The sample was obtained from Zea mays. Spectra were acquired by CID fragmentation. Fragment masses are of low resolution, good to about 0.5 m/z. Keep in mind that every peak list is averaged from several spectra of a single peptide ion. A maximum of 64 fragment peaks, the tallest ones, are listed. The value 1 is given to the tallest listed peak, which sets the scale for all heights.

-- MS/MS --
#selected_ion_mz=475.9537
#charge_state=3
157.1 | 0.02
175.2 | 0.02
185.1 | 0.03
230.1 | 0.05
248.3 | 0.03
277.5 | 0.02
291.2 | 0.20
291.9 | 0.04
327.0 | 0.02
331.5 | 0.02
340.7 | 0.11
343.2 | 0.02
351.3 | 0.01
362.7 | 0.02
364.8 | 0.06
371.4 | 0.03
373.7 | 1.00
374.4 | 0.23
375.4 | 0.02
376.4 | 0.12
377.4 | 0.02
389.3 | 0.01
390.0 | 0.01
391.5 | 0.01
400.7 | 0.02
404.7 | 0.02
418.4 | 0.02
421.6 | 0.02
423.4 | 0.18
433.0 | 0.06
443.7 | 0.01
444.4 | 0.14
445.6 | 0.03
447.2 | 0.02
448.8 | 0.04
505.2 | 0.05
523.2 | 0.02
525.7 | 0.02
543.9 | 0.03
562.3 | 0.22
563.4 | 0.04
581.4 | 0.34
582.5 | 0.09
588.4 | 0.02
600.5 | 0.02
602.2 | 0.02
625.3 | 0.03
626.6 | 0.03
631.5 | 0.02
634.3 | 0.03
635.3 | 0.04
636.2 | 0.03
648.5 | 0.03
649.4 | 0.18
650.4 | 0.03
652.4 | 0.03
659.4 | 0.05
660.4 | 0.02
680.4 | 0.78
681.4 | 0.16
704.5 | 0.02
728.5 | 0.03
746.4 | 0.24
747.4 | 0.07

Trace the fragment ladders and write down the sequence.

The precursor is at m/z 475.9537, its charge is 3+, and its neutral mass is 1424.839 Da.

y ions read from the C-terminal end; the starting point is water plus a proton (19.018):
y1 376.4: +357.4 = K(+229.16)
y2 505.2: +128.8 = E
y3 562.3: +57.1 = G
y4 649.4: +87.1 = S
y5 746.4: +97.0 = P
Delta (MH+ - last y): 679.4 = a gap (residues unknown)

b series | from N-terminus | start H+ (1.007):
b2 444.4: +443.4 = perhaps D + V, or L/I + T, after taking off the terminal +229.16 (order unknown)
b3 581.4: +137.0 = H
b4 680.4: +99.0 = V

Together the steps give <gap 443.4>HVPSGEK[TMT6plex], with each open stretch written as its mass.

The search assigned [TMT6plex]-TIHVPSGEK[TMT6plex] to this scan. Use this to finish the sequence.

[TMT6plex]-TI accounts for the 443.4 gap (calc. 443.295).
Total: 1424.839 Da calculated, 1424.839 Da from the precursor.

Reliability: firm, 99%
Peak labels:
376.4	y1
505.2	y2
562.3	y3
649.4	y4
746.4	y5
373.7	y5++
423.4	y6++
444.4	b2
581.4	b3
291.2	b3++
680.4	b4
340.7	b4++
433.0	b6++
525.7	b8++
377.4	y1 isotope
582.5	b3 isotope
650.4	y4 isotope
681.4	b4 isotope
747.4	y5 isotope